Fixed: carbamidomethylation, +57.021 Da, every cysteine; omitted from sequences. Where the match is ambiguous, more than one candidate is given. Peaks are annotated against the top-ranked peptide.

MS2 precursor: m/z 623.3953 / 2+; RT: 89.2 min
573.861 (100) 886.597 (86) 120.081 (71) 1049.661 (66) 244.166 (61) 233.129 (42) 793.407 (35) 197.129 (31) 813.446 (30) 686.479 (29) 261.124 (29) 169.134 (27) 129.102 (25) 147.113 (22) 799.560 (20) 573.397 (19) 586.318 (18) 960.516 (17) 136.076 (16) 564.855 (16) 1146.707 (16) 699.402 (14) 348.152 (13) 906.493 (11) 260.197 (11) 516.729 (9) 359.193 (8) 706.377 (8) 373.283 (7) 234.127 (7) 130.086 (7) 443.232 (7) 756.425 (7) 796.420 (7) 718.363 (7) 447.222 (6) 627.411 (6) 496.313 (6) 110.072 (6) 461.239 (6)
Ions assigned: [(147.113, "y1"), (260.197, "y2"), (373.283, "y3"), (573.397, "y5"), (686.479, "y6"), (799.560, "y7"), (886.597, "y8"), (1049.661, "y9"), (1146.707, "y10"), (573.861, "y10(2+)"), (197.129, "b2"), (447.222, "b4"), (129.102, "y1-H2O"), (130.086, "y1-NH3"), (564.855, "y10-H2O(2+)"), (169.134, "a2"), (233.129, "internal PY-CO"), (261.124, "internal PY"), (461.239, "internal PYSI"), (136.076, "imm(Y)")]
Plausible peptides:
* VPYSIISLLLK	firm, 99%
Organism: Mus musculus; Measured neutral mass: 1244.776 Da

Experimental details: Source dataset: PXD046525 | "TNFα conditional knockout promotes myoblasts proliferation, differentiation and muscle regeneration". Organism of origin: Mus musculus. Recorded for this sample: material: primary myoblasts; genotype: floxed control (Tnf flox); time: 2 days differentiation; extract: nuclear protein fraction. Digest: trypsin. Spectra were acquired by HCD fragmentation; the instrument was Orbitrap Exploris 480.